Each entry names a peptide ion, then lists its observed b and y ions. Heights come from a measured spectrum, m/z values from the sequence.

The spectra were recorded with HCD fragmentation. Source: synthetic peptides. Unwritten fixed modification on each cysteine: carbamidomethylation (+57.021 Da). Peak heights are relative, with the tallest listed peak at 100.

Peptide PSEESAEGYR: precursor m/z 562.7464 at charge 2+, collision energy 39
175.119 25 y1
185.092 24 b2
314.135 10 b3
338.182 2 y2
395.204 30 y3
443.177 5 b4
524.246 9 y4
595.283 12 y5
682.315 43 y6
811.358 37 y7
940.401 44 y8
1027.433 100 y9

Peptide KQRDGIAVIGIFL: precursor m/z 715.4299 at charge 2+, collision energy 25
132.102 1 y1
279.170 38 y2
385.219 1 b7^2
392.254 2 y3
413.262 1 b3
434.754 5 b8^2
449.276 4 y4
491.296 14 b9^2
519.806 38 b10^2
528.289 6 b4
562.360 25 y5
576.348 100 b11^2
649.883 60 b12^2
651.382 1 y12^2
661.428 2 y6
698.394 5 b6
732.465 1 y7
769.432 4 b7
868.500 12 b8
981.584 12 b9
1038.605 9 b10
1151.690 14 b11
1301.758 1 y12

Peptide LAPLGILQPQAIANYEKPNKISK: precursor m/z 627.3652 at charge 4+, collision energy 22
147.113 1 y1
185.128 14 b2
282.181 2 b3
395.265 3 b4
452.287 4 b5
468.933 1 y12^3
492.612 1 y13^3
565.371 22 b6
567.649 100 y15^3
610.335 5 y16^3
610.835 4 y10^2
646.354 10 y11^2
648.030 5 y17^3
678.455 8 b7
685.725 1 y18^3
702.896 11 y12^2
704.732 5 y19^3
738.414 26 y13^2
742.427 3 y20^3
774.778 48 y21^3
802.444 5 y14^2
806.513 8 b8
850.970 82 y15^2
914.999 3 y16^2
971.541 2 y17^2

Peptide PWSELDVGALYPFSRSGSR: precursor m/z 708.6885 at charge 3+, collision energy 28
136.073 2 imm Y
175.119 2 y1
284.139 47 b2
371.171 8 b3
406.204 1 y4
447.233 3 y8^2
500.214 8 b4
528.765 3 y9^2
585.307 5 y10^2
613.298 4 b5
620.825 3 y11^2
649.336 23 y12^2
649.338 23 y6
698.870 26 y13^2
728.325 5 b6
756.384 24 y14^2
812.926 18 y15^2
827.393 1 b7
877.447 15 y16^2
884.415 1 b8
893.459 1 y8
903.446 1 b16^2
920.963 100 y17^2
1014.003 21 y18^2
1068.536 1 b10

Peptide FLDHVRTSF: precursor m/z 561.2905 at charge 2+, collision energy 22
166.086 25 y1
253.118 10 y2
261.160 24 b2
373.701 30 y6^2
376.187 19 b3
431.214 81 y7^2
478.751 49 b8^2
487.756 55 y8^2
510.267 28 y4
513.246 20 b4
609.336 35 y5
612.314 22 b5
746.394 27 y6
861.421 100 y7